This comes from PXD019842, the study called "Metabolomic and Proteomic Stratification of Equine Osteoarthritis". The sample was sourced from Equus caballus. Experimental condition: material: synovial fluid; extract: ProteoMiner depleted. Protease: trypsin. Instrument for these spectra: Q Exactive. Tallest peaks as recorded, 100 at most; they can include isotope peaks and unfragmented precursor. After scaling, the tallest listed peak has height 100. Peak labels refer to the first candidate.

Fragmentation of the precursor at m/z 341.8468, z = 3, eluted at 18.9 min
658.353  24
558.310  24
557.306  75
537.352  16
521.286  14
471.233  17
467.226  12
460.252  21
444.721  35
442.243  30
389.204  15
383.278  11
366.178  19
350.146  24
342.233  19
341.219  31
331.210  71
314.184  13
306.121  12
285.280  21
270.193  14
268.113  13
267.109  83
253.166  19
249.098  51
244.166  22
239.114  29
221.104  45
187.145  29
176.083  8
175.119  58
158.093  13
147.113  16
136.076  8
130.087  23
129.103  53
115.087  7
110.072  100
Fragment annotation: 175.119: y1 | 331.210: y3 | 460.252: y4 | 557.306: y5 | 658.353: y6 | 366.178: b3 | 467.226: b4 | 158.093: y1-NH3 | 314.184: y3-NH3 | 442.243: y4-H2O | 389.204: y7-H2O(2+) | 221.104: internal HT-H2O | 239.114: internal HT | 249.098: internal EH-H2O | 267.109: internal EH | 110.072: H immonium | 268.113: internal EH 13C | 558.310: y5 13C
Rank 1: VEHTPEGVR
Confidence in the match: high
PTMs: none | Calculated monoisotopic mass: 1022.5145 Da | Cleavages seen: 5 of 8 | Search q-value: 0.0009 | Source protein: Alpha-1,4 glucan phosphorylase (PYGB, F6ZD04) | Location: 207-215 | Taxon: Equus caballus | Measured neutral mass: 1022.519 Da | Order not shown by the fragments: V1-H3, G7-V8